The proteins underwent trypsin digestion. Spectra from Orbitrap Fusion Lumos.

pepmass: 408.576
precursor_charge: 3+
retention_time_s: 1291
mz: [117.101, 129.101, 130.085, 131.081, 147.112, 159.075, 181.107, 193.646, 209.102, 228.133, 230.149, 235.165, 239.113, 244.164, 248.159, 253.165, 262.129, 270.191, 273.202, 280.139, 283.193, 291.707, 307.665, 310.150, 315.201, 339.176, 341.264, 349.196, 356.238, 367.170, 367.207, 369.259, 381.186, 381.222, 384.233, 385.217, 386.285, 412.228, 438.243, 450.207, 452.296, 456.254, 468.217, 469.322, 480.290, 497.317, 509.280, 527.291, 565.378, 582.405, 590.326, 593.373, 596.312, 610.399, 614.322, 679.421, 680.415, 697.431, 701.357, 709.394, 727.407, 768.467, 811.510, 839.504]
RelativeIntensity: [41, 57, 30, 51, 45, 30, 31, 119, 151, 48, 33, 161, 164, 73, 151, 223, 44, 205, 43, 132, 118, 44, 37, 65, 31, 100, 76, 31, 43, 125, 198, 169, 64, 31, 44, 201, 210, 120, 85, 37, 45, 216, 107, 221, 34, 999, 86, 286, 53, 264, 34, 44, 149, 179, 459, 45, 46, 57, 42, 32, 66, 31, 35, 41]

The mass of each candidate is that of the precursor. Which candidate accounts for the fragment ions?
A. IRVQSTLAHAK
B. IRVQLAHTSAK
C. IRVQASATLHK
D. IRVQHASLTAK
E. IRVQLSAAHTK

E, sequence IRVQLSAAHTK.

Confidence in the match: 99%
Labelled peaks:
129.101 y1-H2O
130.085 y1-NH3
131.081 internal SA-CO
147.112 y1
159.075 internal SA
181.107 internal AH-CO
209.102 internal AH
228.133 internal VQ
230.149 y2-H2O
239.113 internal HT
248.159 y2
253.165 b2-NH3
270.191 b2
280.139 internal AAH
307.665 y6++
310.150 internal AHT
341.264 a3
367.170 internal SAAH
367.207 y3-H2O
369.259 b3
381.186 internal AAHT
384.233 internal RVQ
385.217 y3
438.243 y4-H2O
456.254 y4
469.322 a4
480.290 b4-NH3
497.317 b4
509.280 y5-H2O
527.291 y5
582.405 a5
593.373 b5-NH3
596.312 y6-H2O
610.399 b5
614.322 y6
679.421 b6-H2O
697.431 b6
709.394 y7-H2O
727.407 y7
768.467 b7
811.510 a8
839.504 b8